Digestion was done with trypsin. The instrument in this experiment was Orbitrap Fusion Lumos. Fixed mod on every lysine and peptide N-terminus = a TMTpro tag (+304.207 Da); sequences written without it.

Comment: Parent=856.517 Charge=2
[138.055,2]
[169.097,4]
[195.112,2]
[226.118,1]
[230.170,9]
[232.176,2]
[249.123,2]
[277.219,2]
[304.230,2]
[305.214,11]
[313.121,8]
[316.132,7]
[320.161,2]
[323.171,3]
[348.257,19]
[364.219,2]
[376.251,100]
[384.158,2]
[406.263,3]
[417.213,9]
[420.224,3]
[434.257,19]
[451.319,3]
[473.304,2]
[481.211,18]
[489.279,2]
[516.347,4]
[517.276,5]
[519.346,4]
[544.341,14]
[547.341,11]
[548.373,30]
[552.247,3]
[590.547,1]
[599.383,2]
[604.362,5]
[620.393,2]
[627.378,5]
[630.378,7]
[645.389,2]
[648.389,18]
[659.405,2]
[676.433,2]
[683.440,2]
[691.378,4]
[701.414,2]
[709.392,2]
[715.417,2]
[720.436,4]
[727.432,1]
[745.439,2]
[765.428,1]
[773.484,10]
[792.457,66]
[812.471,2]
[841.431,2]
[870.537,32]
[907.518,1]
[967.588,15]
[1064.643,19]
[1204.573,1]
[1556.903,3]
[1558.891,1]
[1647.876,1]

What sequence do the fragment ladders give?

For precursor m/z 856.517 and charge 2+: neutral mass 1711.019 Da.

Start at 19.018 (water plus a proton) and follow the y series from the C-terminus:
y1 451.319: +432.301 = K(+304.21)
y2 548.373: +97.054 = P
y3 676.433: +128.060 = Q
y4 773.484: +97.051 = P
y5 870.537: +97.053 = P
y6 967.588: +97.051 = P
y7 1064.643: +97.055 = P
What remains between the final y ion and the whole peptide (MH+)? 647.38 = residues not identified by this step

b series from the N-terminal end, starting value H+ (1.007):
b1 434.257: +433.250 = E with the terminal +304.21
b2 547.341: +113.084 = L/I
b3 648.389: +101.048 = T
b4 745.439: +97.050 = P

Peptide match EITPPPPQPK; calc. mass 1711.017 Da. The steps do not tell L from I, so the letters chosen there are not shown by the ladders.

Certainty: high, 99%
Identified fragments: tag ion = 305.214, PPQ internal = 323.171, a1 = 406.263, PPPQ internal = 420.224, b1 = 434.257, y1 = 451.319, PPPPQ internal = 517.276, a2 = 519.346, b2 = 547.341, y2 = 548.373, a3 = 620.393, b3-H2O = 630.378, b3 = 648.389, y3-NH3 = 659.405, y3 = 676.433, b4-H2O = 727.432, b4 = 745.439, y4 = 773.484, y5 = 870.537, y6 = 967.588, y7 = 1064.643